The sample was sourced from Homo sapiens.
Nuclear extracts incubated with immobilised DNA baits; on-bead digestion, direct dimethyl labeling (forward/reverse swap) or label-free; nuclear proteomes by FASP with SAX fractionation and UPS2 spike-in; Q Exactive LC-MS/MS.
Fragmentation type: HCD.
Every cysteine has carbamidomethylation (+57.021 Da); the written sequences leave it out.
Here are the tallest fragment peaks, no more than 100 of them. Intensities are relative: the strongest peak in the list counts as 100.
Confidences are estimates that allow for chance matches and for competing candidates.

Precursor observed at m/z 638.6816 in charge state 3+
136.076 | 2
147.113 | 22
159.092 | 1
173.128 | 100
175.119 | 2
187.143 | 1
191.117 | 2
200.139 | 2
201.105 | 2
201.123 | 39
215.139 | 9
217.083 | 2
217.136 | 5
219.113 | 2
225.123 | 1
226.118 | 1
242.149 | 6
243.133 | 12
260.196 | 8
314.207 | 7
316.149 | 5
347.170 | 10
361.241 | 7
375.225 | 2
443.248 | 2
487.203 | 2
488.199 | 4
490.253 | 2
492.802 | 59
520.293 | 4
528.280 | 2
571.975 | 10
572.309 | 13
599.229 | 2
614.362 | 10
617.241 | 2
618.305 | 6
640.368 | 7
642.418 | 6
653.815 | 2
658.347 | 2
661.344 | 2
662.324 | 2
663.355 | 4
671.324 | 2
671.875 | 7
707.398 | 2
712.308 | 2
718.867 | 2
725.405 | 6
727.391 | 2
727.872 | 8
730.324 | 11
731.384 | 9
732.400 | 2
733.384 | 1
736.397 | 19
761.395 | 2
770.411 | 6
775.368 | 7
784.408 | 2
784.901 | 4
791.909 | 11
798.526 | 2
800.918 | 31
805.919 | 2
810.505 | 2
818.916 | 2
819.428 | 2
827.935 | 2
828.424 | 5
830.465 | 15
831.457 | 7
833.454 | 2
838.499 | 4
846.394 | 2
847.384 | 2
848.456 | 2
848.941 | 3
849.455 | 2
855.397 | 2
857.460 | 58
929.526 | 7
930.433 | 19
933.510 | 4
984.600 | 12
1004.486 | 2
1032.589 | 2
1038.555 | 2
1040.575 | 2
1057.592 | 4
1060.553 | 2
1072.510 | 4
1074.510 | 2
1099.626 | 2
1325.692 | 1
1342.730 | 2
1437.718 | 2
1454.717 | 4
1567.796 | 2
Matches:
- SILEEDKDWRPAITIK, 0.99
Modifications: none
Chemical formula: C86H140N22O27
Theoretical neutral mass: 1913.0258 Da
Bond coverage: 11 of 15
Protein: SUMO-conjugating enzyme UBC9 (UBE2I, P63279)
Position in protein: 95-110
Protein's organism: Homo sapiens
Stretches of unproven order: S1-I2, W9-R10, P11-I13
Interpreted peaks: {"y1": 147.113, "immonium W": 159.092, "a2": 173.128, "int(IT-CO)": 187.143, "b2": 201.123, "int(IT)": 215.139, "int(LE-H2O)": 225.123, "int(LE)": 243.133, "y2": 260.196, "b3": 314.207, "y3": 361.241, "b4": 443.248, "int(LEED)": 487.203, "int(EDKD)": 488.199, "y8++": 492.802, "y14+++": 571.975, "y14+++ isotope": 572.309, "y10++": 614.362, "y6": 642.418, "y11++": 671.875, "y12-H2O++": 727.391, "y12++": 736.397, "y13-H2O++": 791.909, "y13++": 800.918, "b14-H2O++": 818.916, "y14-H2O++": 848.456, "y14-NH3++": 848.941, "y14++": 857.460, "b8": 930.433, "y8": 984.600, "y9": 1099.626}